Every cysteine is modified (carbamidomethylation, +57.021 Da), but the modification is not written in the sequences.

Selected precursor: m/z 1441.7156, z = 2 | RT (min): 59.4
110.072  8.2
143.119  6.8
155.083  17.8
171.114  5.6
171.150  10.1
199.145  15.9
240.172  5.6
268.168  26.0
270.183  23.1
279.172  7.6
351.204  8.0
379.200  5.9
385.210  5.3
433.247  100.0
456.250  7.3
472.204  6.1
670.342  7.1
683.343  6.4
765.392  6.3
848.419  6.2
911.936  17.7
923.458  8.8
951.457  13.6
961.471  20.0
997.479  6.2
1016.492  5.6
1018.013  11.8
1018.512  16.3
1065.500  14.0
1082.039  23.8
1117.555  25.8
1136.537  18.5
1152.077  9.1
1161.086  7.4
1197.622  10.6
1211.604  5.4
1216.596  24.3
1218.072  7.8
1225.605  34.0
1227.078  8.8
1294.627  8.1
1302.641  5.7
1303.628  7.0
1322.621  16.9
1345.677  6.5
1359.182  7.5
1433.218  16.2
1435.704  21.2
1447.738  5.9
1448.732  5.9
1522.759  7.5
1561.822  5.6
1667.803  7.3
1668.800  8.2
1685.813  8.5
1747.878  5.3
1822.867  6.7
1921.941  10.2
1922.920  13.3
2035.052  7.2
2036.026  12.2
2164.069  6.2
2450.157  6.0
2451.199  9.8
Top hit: VVAVDADSGHNAWLSYHVLQASEPGLF - 0.99
Modified residues: none | Elemental formula: C131H192N34O40 | Monoisotopic mass: 2881.4035 Da | Stretches of unproven order: V4-D7, S8-H10, P24-G25
Annotation:
  279.172 y2
  433.247 y4
  848.419 y8
  1197.622 y11
  1447.738 y13
  199.145 b2
  270.183 b3
  670.342 b7
  951.457 b10
  1065.500 b11
  1136.537 b12
  1322.621 b13
  1435.704 b14
  1522.759 b15
  1685.813 b16
  1822.867 b17
  911.936 b17²⁺
  1921.941 b18
  961.471 b18²⁺
  1018.013 b19²⁺
  1082.039 b20²⁺
  1117.555 b21²⁺
  1161.086 b22²⁺
  2450.157 b23
  1225.605 b23²⁺
  1302.641 b25²⁺
  1359.182 b26²⁺
  1667.803 b16-H2O
  1668.800 b16-NH3
  1152.077 b22-H2O²⁺
  1216.596 b23-H2O²⁺
  171.150 a2
  923.458 a10
  1294.627 a13
  1433.218 precursor-NH3²⁺
  143.119 int(VA-CO)
  155.083 int(PG)
  171.114 int(VA)
  268.168 int(PGL)
  385.210 int(VAVD)
  110.072 Imm-H
  1018.512 b19²⁺ iso1
  1448.732 y13 iso1

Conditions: Sample: Homo sapiens. Fragmentation was carried out by HCD.